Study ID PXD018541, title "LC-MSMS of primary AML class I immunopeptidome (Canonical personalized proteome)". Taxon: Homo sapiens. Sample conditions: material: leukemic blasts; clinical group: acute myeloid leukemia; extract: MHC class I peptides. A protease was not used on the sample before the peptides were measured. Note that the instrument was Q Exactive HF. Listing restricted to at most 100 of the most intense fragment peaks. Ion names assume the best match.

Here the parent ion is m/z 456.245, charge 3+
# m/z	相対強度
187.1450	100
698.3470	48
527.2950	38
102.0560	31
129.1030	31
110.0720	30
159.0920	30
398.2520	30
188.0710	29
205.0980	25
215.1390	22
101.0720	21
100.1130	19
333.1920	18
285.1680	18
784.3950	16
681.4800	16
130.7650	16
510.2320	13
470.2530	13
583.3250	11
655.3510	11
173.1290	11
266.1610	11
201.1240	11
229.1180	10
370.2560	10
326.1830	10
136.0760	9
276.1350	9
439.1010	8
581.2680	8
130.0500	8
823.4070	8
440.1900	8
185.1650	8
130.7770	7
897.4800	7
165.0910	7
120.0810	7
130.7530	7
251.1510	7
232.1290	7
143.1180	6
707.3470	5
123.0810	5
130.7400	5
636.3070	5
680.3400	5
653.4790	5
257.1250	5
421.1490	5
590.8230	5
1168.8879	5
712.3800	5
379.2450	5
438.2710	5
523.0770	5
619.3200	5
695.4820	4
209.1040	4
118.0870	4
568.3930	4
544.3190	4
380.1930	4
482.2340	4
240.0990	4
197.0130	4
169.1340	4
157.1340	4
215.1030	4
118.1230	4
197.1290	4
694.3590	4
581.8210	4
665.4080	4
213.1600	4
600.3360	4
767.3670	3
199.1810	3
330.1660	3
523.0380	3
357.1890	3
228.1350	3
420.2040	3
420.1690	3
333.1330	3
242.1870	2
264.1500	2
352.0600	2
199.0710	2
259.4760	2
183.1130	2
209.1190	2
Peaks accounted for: b(4) 527.2950, E immonium 102.0560, H immonium 110.0720, W immonium 159.0920, b(3) 398.2520, y(1) 205.0980, Q immonium 101.0720, y(2) 333.1920, b(2) 285.1680, b(6) 784.3950, y(3) 470.2530, b(5) 655.3510, a(3) 370.2560, y(6)-NH3 823.4070, b(7) 897.4800, y(5) 712.3800, int. LHK 379.2450, int. ELH 380.1930, y(5)-H2O 694.3590, b(9) 2+ 581.8210, b(6)-NH3 767.3670, b(4) 2+ 264.1500
Ranking:
1. RQLEQELHKW: 0.99
Mods: none
Backbone bonds with an ion: 8 of 9
Source protein: Microspherule protein 1 (MCRS1, Q96EZ8)
Protein positions: 317-326
Organism: Homo sapiens
Observed mass: 1365.713 Da
Order not shown by the fragments: R1-Q2